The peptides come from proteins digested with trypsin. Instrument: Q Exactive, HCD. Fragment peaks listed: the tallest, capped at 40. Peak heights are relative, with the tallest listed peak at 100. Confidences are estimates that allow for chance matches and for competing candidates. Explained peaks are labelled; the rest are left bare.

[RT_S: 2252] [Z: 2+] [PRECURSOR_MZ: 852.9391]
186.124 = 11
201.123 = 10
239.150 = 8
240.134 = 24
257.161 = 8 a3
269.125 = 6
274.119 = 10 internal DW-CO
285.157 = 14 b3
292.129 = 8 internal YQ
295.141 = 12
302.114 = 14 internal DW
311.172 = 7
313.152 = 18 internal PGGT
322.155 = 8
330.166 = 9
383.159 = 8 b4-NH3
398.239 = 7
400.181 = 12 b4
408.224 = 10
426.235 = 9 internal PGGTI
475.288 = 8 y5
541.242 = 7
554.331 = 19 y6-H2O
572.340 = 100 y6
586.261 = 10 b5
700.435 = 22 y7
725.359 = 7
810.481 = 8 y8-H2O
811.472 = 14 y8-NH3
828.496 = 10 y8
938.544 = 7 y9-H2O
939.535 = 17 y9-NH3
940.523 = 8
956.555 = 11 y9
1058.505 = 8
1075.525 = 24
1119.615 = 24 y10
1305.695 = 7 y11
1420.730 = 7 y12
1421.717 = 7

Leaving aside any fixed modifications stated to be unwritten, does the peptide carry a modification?
The answer is no.

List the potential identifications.
1) GNLDWYQQKPGGTIK | very strong

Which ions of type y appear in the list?
y5, y6, y7, y8, y9, y10, y11 and y12.